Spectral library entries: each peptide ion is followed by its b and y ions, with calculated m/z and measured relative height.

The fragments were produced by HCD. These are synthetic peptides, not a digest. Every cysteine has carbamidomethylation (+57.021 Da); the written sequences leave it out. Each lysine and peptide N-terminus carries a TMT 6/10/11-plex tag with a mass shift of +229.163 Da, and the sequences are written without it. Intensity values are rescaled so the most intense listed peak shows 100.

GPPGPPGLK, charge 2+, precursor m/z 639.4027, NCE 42
* 287.19|100 <b1>
* 322.22|13 <y4(2+)>
* 370.75|45 <y5(2+)>
* 376.28|51 <y1>
* 384.24|36 <b2>
* 399.26|4 <y6(2+)>
* 447.78|11 <y7(2+)>
* 481.30|2 <b3>
* 489.36|10 <y2>
* 496.31|43 <y8(2+)>
* 538.32|43 <b4>
* 546.38|17 <y3>
* 635.37|6 <b5>
* 643.43|58 <y4>
* 740.49|60 <y5>
* 789.45|5 <b7>
* 797.51|37 <y6>
* 894.56|33 <y7>
* 902.53|5 <b8>
* 991.61|25 <y8>

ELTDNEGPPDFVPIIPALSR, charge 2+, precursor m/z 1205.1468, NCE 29
* 359.21|20 <b1>
* 472.30|20 <b2>
* 543.32|90 <y5>
* 573.34|10 <b3>
* 656.41|20 <y6>
* 688.37|80 <b4>
* 802.41|20 <b5>
* 866.55|100 <y8>
* 931.46|60 <b6>
* 965.61|10 <y9>
* 988.48|60 <b7>
* 1112.68|60 <y10>
* 1297.61|50 <b10>
* 1324.76|10 <y12>
* 1421.82|40 <y13>
* 1444.68|20 <b11>
* 1478.84|50 <y14>
* 1543.75|60 <b12>
* 1721.92|40 <y16>
* 1866.97|20 <b15>

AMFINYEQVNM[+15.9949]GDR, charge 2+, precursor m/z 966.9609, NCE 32
* 175.12|81 <y1>
* 290.15|4 <y2>
* 301.21|88 <b1>
* 347.17|18 <y3>
* 432.25|84 <b2>
* 494.20|3 <y4>
* 579.32|100 <b3>
* 608.25|6 <y5>
* 692.40|60 <b4>
* 707.31|3 <y6>
* 806.44|56 <b5>
* 835.37|9 <y7>
* 964.42|7 <y8>
* 969.51|28 <b6>
* 1098.55|38 <b7>
* 1127.48|6 <y9>
* 1226.61|29 <b8>
* 1241.52|13 <y10>
* 1325.68|21 <b9>
* 1354.61|7 <y11>
* 1439.72|8 <b10>
* 1501.67|7 <y12>
* 1632.71|4 <y13>
* 1758.80|3 <b13>

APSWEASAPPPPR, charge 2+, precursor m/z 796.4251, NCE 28
* 175.12|2 <y1>
* 272.17|2 <y2>
* 301.21|100 <b1>
* 369.22|4 <y3>
* 398.26|2 <b2>
* 466.28|5 <y4>
* 485.29|5 <b3>
* 563.33|41 <y5>
* 634.37|7 <y6>
* 646.33|9 <y12(2+)>
* 671.37|5 <b4>
* 721.40|8 <y7>
* 792.44|21 <y8>
* 800.41|15 <b5>
* 871.45|5 <b6>
* 921.48|7 <y9>
* 958.48|8 <b7>
* 1029.52|26 <b8>
* 1107.56|4 <y10>
* 1126.57|3 <b9>
* 1194.59|3 <y11>
* 1291.64|46 <y12>

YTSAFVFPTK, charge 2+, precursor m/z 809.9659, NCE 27
* 376.28|24 <y1>
* 393.23|37 <b1>
* 477.32|4 <y2>
* 494.28|22 <b2>
* 574.38|100 <y3>
* 581.31|12 <b3>
* 652.35|28 <b4>
* 721.44|70 <y4>
* 799.42|36 <b5>
* 820.51|25 <y5>
* 898.49|57 <b6>
* 967.58|16 <y6>
* 1038.62|8 <y7>
* 1045.56|48 <b7>
* 1125.65|11 <y8>
* 1226.70|17 <y9>
* 1243.66|3 <b9>

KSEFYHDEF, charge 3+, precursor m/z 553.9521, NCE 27
* 166.09|10 <y1>
* 295.13|5 <y2>
* 402.26|7 <b3(2+)>
* 410.16|2 <y3>
* 475.79|22 <b4(2+)>
* 547.21|7 <y4>
* 557.32|100 <b5(2+)>
* 625.85|46 <b6(2+)>
* 683.36|46 <b7(2+)>
* 747.89|10 <b8(2+)>
* 1113.63|5 <b5>

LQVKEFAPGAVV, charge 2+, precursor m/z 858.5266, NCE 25
* 217.15|2 <y2>
* 343.25|8 <b1>
* 442.27|60 <y5>
* 471.31|4 <b2>
* 513.30|7 <y6>
* 570.38|4 <b3>
* 602.38|15 <b6(2+)>
* 637.90|71 <b7(2+)>
* 686.42|5 <b8(2+)>
* 714.93|13 <b9(2+)>
* 750.45|71 <b10(2+)>
* 799.99|100 <b11(2+)>
* 927.64|2 <b4>
* 1056.68|3 <b5>
* 1146.67|2 <y9>
* 1203.75|6 <b6>
* 1245.74|1 <y10>
* 1274.79|27 <b7>
* 1373.80|2 <y11>

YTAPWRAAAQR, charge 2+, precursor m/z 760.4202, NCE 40
* 175.12|100 <y1>
* 303.18|9 <y2>
* 374.21|6 <y3>
* 393.23|56 <b1>
* 445.25|7 <y4>
* 478.26|6 <y8(2+)>
* 494.28|69 <b2>
* 502.78|10 <b6(2+)>
* 513.78|13 <y9(2+)>
* 516.29|27 <y5>
* 564.31|10 <y10(2+)>
* 565.32|93 <b3>
* 573.82|6 <b8(2+)>
* 609.34|6 <b9(2+)>
* 662.37|3 <b4>
* 672.39|3 <y6>
* 673.36|13 <b10(2+)>
* 848.45|13 <b5>
* 858.47|4 <y7>
* 955.52|10 <y8>
* 1026.56|3 <y9>
* 1127.61|7 <y10>
* 1146.63|5 <b8>
* 1217.66|5 <b9>

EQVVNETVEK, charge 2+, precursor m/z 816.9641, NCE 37
* 359.21|59 <b1>
* 376.28|57 <y1>
* 487.27|100 <b2>
* 505.32|43 <y2>
* 586.34|80 <b3>
* 604.39|23 <y3>
* 685.41|49 <b4>
* 705.43|33 <y4>
* 799.45|29 <b5>
* 834.48|16 <y5>
* 928.49|29 <b6>
* 948.52|38 <y6>
* 1029.54|22 <b7>
* 1047.59|31 <y7>
* 1128.61|11 <b8>
* 1146.66|11 <y8>
* 1257.65|14 <b9>
* 1274.72|10 <y9>

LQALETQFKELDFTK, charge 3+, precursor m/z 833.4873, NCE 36
* 343.25|68 <b1>
* 376.28|100 <y1>
* 471.31|37 <b2>
* 477.32|18 <y2>
* 542.35|37 <b3>
* 624.39|90 <y3>
* 655.43|24 <b4>
* 669.91|17 <y7(2+)>
* 739.42|29 <y4>
* 743.44|21 <y8(2+)>
* 759.46|31 <b9(2+)>
* 784.48|31 <b5>
* 807.47|10 <y9(2+)>
* 823.98|63 <b10(2+)>
* 852.50|33 <y5>
* 857.99|26 <y10(2+)>
* 880.52|20 <b11(2+)>
* 885.52|12 <b6>
* 922.51|13 <y11(2+)>
* 938.04|97 <b12(2+)>
* 979.06|17 <y12(2+)>
* 981.55|30 <y6>
* 1011.57|8 <b13(2+)>
* 1013.58|15 <b7>
* 1014.57|34 <y13(2+)>
* 1062.09|11 <b14(2+)>
* 1078.60|34 <y14(2+)>
* 1160.65|6 <b8>

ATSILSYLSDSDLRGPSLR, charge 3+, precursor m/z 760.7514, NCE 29
* 175.12|19 <y1>
* 288.20|38 <y2>
* 301.21|6 <b1>
* 399.75|100 <y7(2+)>
* 500.78|56 <y9(2+)>
* 529.31|12 <y5>
* 602.37|12 <b4>
* 715.46|12 <b5>
* 802.49|12 <b6>
* 839.94|6 <y15(2+)>
* 876.47|6 <b14(2+)>
* 965.55|12 <b7>
* 990.52|12 <y18(2+)>
* 997.03|38 <b17(2+)>
* 1053.57|19 <b18(2+)>
* 1078.63|6 <b8>
* 1280.69|25 <b10>
* 1482.75|25 <b12>

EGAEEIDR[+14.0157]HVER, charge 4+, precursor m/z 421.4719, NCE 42
* 175.12|52 <y1>
* 237.47|1 <y5(3+)>
* 270.65|13 <y4(2+)>
* 304.16|13 <y2>
* 355.71|17 <y5(2+)>
* 359.21|48 <b1>
* 403.23|19 <y3>
* 413.22|14 <y6(2+)>
* 416.23|100 <b2>
* 423.22|2 <y10(3+)>
* 469.76|14 <y7(2+)>
* 487.27|44 <b3>
* 534.28|11 <y8(2+)>
* 540.29|23 <y4>
* 598.80|1 <y9(2+)>
* 616.31|14 <b4>
* 634.32|1 <y10(2+)>
* 745.36|2 <b5>

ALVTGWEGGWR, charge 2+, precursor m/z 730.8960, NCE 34
* 175.12|54 <y1>
* 301.21|98 <b1>
* 361.20|5 <y2>
* 414.29|100 <b2>
* 418.22|4 <y3>
* 475.24|94 <y4>
* 513.36|72 <b3>
* 604.28|9 <y5>
* 614.41|31 <b4>
* 671.43|31 <b5>
* 790.36|7 <y6>
* 847.38|23 <y7>
* 857.51|20 <b6>
* 948.43|44 <y8>
* 986.55|33 <b7>
* 1043.57|9 <b8>
* 1047.50|32 <y9>
* 1100.59|21 <b9>
* 1160.58|36 <y10>
* 1286.67|9 <b10>